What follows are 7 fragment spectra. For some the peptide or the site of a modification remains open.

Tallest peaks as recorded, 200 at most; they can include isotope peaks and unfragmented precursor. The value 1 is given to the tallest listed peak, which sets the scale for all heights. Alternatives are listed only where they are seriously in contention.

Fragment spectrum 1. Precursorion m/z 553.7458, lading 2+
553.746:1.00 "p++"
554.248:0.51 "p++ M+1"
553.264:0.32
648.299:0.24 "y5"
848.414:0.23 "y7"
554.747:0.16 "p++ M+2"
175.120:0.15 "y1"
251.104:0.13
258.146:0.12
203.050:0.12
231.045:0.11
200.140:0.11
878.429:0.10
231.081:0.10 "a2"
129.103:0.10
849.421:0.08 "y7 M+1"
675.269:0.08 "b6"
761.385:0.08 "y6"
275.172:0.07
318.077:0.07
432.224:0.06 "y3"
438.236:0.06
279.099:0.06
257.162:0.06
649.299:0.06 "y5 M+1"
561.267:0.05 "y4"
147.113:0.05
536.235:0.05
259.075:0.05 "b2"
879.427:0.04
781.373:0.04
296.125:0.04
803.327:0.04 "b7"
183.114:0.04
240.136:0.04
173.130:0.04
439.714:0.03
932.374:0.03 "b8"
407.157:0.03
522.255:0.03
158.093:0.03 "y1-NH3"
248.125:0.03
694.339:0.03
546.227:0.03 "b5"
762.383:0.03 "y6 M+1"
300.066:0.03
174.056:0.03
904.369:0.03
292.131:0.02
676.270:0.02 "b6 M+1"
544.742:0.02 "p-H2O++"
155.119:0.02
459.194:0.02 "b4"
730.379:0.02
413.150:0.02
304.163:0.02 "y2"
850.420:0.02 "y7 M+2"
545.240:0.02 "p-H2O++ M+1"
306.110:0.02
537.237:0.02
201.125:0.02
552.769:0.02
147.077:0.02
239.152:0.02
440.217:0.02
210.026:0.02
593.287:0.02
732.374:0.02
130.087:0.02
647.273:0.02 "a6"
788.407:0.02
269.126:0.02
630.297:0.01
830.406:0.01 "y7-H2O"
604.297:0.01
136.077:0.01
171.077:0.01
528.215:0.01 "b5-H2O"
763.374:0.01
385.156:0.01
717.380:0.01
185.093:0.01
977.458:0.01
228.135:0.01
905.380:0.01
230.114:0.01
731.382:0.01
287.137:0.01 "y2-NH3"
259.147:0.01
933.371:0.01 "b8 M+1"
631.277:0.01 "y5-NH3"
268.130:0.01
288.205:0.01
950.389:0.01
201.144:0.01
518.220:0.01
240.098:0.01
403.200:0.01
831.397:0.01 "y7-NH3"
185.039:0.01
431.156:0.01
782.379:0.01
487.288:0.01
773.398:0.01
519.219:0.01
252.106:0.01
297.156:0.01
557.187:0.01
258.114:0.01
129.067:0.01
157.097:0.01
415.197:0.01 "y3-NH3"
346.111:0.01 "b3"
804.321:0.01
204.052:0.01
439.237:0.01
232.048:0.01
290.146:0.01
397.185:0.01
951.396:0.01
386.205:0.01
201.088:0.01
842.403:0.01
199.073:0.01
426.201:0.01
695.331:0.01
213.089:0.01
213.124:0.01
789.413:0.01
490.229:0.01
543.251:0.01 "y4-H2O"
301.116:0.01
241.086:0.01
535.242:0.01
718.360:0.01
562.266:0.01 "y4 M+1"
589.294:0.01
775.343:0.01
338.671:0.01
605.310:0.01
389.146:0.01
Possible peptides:
1. M[Oxidation]E[Dehydrated]SLSEQER [0.90]
Modified residues: oxidation on M1 and dehydration on E2; Precursor error: +5.5 ppm; Explained intensity: 54%; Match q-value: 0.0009

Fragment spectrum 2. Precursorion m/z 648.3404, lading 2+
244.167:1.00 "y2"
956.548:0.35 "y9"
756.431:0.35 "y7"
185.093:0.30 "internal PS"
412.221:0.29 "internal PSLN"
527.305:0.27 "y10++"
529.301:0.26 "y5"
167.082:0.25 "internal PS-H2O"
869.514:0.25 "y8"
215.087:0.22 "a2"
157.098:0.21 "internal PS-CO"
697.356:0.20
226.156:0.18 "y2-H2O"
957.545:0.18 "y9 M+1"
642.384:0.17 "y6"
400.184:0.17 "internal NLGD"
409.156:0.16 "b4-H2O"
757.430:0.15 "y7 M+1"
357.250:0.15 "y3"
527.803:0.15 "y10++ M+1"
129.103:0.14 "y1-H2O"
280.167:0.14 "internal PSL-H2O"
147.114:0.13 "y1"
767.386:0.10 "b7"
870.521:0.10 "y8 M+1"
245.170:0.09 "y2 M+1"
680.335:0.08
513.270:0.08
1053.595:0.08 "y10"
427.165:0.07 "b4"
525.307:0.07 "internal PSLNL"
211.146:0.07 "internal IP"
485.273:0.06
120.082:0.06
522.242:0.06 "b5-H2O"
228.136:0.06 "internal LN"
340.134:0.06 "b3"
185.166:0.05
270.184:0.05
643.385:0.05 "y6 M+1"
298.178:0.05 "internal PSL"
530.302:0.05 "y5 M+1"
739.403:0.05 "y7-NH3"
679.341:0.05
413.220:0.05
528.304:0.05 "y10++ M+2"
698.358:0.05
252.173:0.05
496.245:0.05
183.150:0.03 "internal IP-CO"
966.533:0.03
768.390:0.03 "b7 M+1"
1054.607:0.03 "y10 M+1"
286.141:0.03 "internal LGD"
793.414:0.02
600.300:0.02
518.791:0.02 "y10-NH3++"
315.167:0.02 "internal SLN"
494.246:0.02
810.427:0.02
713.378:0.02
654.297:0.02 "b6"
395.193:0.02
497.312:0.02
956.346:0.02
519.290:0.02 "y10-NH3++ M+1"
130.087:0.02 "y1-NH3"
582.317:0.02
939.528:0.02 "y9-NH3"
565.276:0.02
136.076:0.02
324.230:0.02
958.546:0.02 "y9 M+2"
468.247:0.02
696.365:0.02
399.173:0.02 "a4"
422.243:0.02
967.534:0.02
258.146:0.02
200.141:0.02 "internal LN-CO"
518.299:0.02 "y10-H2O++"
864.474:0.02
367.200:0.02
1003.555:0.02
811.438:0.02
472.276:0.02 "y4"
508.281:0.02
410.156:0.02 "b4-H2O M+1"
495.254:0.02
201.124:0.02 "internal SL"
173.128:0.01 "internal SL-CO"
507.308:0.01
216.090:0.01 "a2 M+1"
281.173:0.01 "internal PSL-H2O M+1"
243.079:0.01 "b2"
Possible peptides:
1. C[Pyro-carbamidomethyl]VPSLNLGDIPK [0.75]

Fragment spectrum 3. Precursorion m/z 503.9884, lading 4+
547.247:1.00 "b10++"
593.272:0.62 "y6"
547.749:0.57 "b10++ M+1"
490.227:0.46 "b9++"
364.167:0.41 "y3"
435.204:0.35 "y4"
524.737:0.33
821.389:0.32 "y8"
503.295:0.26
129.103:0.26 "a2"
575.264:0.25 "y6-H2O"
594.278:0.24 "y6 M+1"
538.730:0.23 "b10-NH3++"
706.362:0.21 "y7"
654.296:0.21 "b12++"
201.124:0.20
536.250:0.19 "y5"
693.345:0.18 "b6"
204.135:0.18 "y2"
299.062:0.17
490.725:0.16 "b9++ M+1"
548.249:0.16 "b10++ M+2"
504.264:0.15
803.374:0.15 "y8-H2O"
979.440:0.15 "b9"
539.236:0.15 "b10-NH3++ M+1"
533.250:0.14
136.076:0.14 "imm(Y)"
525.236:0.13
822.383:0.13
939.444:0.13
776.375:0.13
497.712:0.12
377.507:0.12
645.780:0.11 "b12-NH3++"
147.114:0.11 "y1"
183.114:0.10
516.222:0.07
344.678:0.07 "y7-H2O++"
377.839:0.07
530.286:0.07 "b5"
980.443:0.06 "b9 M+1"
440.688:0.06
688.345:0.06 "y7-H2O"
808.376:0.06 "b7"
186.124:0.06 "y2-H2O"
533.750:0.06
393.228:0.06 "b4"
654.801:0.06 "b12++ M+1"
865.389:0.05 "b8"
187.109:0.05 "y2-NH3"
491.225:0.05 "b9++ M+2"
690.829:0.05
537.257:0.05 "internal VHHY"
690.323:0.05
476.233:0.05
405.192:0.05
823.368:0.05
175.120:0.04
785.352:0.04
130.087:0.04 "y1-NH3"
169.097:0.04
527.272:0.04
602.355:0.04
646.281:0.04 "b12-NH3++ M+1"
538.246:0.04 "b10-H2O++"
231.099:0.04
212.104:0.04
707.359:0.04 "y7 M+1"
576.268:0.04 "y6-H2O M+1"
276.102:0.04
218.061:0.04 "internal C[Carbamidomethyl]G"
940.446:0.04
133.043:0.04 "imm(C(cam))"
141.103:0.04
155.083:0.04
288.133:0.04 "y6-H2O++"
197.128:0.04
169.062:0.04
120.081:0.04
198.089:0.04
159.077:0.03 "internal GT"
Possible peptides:
1. VGVHHYN[Deamidated]GNNVDLGTAC[Carbamidomethyl]GK [0.98]
Modified residues: deamidation on N7 and carbamidomethylation on C17; Precursor error: +3.7 ppm; Explained intensity: 71%; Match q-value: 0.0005

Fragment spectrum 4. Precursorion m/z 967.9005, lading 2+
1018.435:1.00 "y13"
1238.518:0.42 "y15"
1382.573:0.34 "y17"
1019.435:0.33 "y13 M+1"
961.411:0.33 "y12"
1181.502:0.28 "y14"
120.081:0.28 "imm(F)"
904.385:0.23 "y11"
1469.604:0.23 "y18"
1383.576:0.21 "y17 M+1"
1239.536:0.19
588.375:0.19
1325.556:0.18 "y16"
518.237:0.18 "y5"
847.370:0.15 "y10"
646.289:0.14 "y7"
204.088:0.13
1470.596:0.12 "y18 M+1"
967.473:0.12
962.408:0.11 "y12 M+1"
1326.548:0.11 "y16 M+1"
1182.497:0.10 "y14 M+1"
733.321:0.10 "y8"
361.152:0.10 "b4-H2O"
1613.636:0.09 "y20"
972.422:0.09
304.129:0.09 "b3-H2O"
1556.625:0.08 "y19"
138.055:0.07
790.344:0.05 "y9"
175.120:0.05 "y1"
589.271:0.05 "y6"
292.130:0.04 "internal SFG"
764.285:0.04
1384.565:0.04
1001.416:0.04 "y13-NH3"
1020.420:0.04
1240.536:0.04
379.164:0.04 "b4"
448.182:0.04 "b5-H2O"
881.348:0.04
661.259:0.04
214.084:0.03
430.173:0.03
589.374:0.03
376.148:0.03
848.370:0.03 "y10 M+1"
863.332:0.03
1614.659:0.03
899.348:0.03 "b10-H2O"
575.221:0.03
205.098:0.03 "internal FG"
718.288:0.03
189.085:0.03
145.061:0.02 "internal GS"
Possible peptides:
1. SSFGSSGSGYGGGGGSGAGS[Formyl]GNR [0.85]
Modified residues: formylation on S20; Precursor error: +4.0 ppm; Explained intensity: 81%; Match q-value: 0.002

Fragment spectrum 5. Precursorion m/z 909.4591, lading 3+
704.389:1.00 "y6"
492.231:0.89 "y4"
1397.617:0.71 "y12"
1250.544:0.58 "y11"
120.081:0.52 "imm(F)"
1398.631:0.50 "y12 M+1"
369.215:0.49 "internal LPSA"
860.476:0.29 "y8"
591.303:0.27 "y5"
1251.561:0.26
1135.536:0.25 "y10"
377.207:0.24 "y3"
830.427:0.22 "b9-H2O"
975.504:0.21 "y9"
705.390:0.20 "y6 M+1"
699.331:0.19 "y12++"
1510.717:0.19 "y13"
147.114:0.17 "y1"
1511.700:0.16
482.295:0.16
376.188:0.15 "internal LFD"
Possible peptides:
1. SASSSLTTLPSALLFDC[Carbamidomethyl]DGVLVDTEK [0.90]
Modified residues: carbamidomethylation on C17; Precursor error: +6.8 ppm; Explained intensity: 92%; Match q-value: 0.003

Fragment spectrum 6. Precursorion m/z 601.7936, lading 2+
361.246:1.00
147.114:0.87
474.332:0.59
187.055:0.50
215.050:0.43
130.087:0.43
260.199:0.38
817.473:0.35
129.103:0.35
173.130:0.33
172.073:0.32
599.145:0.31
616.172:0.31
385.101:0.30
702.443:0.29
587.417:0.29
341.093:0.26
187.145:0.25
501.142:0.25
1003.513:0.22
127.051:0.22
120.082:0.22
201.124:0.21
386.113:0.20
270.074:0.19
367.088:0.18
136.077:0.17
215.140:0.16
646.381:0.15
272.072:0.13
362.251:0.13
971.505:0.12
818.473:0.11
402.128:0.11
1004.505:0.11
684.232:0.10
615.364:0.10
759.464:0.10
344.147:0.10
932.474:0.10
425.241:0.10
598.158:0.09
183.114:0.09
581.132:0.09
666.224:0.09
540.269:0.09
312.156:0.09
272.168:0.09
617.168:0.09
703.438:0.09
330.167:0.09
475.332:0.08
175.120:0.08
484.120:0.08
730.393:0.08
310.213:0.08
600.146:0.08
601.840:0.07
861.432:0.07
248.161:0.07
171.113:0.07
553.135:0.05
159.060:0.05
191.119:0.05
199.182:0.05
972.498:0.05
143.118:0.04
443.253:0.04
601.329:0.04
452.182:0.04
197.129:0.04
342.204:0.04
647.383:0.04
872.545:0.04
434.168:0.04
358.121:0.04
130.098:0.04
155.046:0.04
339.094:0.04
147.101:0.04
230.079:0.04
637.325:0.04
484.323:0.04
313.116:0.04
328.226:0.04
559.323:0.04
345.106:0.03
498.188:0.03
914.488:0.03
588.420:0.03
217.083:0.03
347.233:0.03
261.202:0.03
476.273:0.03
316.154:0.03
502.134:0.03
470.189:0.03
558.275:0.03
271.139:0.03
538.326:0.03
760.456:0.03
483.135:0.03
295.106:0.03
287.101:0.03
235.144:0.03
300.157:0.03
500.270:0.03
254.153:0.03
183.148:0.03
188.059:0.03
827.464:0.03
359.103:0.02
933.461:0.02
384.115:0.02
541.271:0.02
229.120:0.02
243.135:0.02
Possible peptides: unassigned

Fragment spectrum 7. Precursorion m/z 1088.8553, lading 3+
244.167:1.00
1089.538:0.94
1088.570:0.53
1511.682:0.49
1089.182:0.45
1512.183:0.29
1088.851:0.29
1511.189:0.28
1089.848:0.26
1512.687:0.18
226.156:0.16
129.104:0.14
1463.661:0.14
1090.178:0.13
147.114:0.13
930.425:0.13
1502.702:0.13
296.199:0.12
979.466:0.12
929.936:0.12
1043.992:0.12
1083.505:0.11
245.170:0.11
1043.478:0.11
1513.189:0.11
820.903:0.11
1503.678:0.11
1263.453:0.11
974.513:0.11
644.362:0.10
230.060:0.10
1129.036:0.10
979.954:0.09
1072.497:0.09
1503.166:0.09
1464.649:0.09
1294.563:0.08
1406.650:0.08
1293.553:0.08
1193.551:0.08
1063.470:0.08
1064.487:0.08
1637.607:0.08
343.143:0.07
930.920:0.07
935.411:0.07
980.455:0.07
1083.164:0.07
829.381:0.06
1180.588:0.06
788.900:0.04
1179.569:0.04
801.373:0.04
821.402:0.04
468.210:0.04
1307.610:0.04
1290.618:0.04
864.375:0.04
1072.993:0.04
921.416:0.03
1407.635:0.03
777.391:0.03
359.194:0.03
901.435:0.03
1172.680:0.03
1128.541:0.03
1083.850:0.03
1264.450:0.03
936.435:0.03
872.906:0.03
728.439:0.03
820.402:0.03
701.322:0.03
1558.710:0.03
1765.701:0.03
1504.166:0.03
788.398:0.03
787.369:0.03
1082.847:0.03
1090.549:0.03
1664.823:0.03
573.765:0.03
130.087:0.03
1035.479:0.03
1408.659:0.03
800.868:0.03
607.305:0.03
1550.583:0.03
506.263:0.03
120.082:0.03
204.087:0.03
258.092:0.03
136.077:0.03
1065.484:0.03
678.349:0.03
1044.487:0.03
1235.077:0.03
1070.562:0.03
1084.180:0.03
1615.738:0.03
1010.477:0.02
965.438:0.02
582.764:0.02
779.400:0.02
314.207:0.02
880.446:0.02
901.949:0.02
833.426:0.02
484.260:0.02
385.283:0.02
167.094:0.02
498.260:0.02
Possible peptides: unknown

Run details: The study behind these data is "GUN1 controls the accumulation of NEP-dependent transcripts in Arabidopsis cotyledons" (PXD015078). Organism: Arabidopsis thaliana. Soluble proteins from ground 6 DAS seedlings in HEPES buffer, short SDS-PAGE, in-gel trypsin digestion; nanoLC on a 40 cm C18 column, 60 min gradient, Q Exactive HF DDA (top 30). The protease here was trypsin.